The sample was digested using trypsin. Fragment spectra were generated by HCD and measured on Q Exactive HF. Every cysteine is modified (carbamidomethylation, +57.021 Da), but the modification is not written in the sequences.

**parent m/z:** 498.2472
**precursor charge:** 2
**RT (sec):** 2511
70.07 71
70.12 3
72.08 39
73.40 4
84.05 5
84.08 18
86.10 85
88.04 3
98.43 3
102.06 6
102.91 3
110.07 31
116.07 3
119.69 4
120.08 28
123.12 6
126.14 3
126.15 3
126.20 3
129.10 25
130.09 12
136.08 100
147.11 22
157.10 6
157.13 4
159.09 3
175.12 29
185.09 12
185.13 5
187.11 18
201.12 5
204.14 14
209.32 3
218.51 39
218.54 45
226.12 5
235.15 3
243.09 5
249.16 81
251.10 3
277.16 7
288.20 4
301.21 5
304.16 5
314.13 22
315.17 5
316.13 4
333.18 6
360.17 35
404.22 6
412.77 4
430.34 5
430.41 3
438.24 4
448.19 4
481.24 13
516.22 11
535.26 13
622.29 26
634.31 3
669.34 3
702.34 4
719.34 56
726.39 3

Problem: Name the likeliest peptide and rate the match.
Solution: {"YLPSMAEGK": 0.99}

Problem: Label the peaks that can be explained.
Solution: 70.07 [imm P] | 84.05 [imm E-18] | 84.08 [imm K-17] | 86.10 [imm L/I] | 102.06 [imm E] | 129.10 [y1-18] | 130.09 [y1-17] | 136.08 [imm Y] | 147.11 [y1] | 157.10 [internal-PS-28] | 185.09 [internal-PS] | 187.11 [y2-17] | 204.14 [y2] | 249.16 [a2] | 277.16 [b2] | 315.17 [y3-18] | 316.13 [internal-PSM] | 333.18 [y3] | 360.17 [y7(2+)] | 404.22 [y4] | 516.22 [internal-PSMAE] | 535.26 [y5] | 622.29 [y6] | 719.34 [y7]

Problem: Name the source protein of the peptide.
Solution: glutaryl-CoA dehydrogenase (ETF) (152078_at, Q9VMC6), residues 145 to 153.

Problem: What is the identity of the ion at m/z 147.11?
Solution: The ion y1 accounts for m/z 147.11: the last residue (K), charge 1+.

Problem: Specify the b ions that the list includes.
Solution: b2.